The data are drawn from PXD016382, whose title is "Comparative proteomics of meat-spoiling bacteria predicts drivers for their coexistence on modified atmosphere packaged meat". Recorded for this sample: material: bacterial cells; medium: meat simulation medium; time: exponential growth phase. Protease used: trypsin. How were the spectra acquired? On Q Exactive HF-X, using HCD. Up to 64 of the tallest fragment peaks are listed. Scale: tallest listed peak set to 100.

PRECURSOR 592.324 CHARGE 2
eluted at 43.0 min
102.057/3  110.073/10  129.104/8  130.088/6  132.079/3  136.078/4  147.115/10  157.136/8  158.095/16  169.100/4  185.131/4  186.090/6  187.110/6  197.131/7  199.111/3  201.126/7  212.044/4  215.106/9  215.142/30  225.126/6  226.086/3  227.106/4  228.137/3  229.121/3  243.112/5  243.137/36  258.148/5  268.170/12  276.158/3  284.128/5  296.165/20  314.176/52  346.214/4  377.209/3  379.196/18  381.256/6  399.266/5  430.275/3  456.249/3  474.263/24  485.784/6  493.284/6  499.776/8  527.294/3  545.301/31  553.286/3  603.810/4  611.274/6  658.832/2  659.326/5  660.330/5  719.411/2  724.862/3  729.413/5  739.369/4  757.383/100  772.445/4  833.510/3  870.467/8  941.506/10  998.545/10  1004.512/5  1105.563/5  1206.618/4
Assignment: ELAIPDAPTEK
Confidence in the match: near certain
Modified residues: none; Calculated monoisotopic mass: 1182.6132 Da; Matched intensity: 68%; Bond coverage: 9 of 10; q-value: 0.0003; Observed mass: 1182.633 Da; Residues the ladder does not order: E1-L2
Explained peaks: y1 147.115; y2 276.158; y3 377.209; y4 474.263; y5 545.301; y6 660.330; y7 757.383; y7(2+) 379.196; y8 870.467; y9 941.506; b2 243.137; b3 314.176; y1-H2O 129.104; y1-NH3 130.088; y2-H2O 258.148; y4-H2O 456.249; y5-H2O 527.294; y7-H2O 739.369; b2-H2O 225.126; b3-H2O 296.165; a1 102.057; a2 215.142; internal-LA-CO 157.136; internal-AP 169.100; internal-LA 185.131; internal-PT 199.111; internal-PDA 284.128; internal-PDAPTE 611.274
Probably mixed in: VDINQTTGSMHVFAQK/3 at m/z 592.64, with b2 215.106; y3 346.214; y4 493.284; y6 729.413; y9 1004.512; y10 1105.563; y11 1206.618